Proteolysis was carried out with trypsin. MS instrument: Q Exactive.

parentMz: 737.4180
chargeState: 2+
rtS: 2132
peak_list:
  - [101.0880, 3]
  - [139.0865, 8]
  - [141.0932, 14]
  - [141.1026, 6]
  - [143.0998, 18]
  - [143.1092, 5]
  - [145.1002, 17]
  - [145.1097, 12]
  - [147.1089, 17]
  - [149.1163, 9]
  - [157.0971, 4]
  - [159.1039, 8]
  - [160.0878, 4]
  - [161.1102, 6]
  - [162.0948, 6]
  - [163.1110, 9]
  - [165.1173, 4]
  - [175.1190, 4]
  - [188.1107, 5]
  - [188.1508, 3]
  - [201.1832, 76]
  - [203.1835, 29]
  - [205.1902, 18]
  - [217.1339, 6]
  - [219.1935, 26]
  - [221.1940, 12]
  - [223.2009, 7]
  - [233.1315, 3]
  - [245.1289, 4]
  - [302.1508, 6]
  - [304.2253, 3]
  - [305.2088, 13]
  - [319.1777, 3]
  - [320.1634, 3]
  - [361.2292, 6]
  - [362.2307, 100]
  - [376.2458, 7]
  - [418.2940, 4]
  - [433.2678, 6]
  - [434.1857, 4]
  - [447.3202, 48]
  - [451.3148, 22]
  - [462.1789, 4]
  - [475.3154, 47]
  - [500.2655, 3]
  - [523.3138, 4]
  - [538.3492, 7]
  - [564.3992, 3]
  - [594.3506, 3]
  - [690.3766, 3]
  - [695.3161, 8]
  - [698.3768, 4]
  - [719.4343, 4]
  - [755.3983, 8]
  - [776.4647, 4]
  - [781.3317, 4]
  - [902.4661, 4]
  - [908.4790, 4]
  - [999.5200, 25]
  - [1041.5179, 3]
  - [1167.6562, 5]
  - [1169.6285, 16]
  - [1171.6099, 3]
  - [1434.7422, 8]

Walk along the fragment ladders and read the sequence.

The 2+ precursor ion, m/z 737.4180, has neutral mass 1472.821 Da.

y series from the C-terminal end, starting value H2O + H+ (19.018):
y1 451.3148: +432.2970 = K(+304.21)
y2 538.3492: +87.0344 = S
y3 698.3768: +160.0276 = C(+57.02)
y4 755.3983: +57.0215 = G
y5 902.4661: +147.0678 = F
y6 999.5200: +97.0539 = P
From the last y ion to the whole peptide (MH+): 474.31 = a gap (could be A + V, or G + L/I, after taking off the terminal +304.21, in either order)

b ladder (N-terminus first), start = proton (1.007):
b1 362.2307: +361.2234 = G with the terminal +304.21
b2 475.3154: +113.0847 = L/I
b4 719.4343: +244.1189 = a gap (could be F + P, or L/I + M, in either order)
b5 776.4647: +57.0304 = G
From the end of the b ladder to the whole peptide (MH+, less water): 679.35 = a gap of unknown composition

The matching sequence is (+304.21)-GLPFGC(+57.02)SK(+304.21), which has a calculated mass of 1472.827 Da. The masses do not tell L from I, so that choice is not read from the ladders.

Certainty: 99%
Peak identities:
m/z 451.3148: y1
m/z 538.3492: y2
m/z 698.3768: y3
m/z 755.3983: y4
m/z 902.4661: y5
m/z 999.5200: y6
m/z 500.2655: y6^2+
m/z 362.2307: b1
m/z 475.3154: b2
m/z 719.4343: b4
m/z 776.4647: b5
m/z 447.3202: a2
m/z 302.1508: internal PFG
m/z 462.1789: internal PFGC(+57.02)
m/z 305.2088: tag ion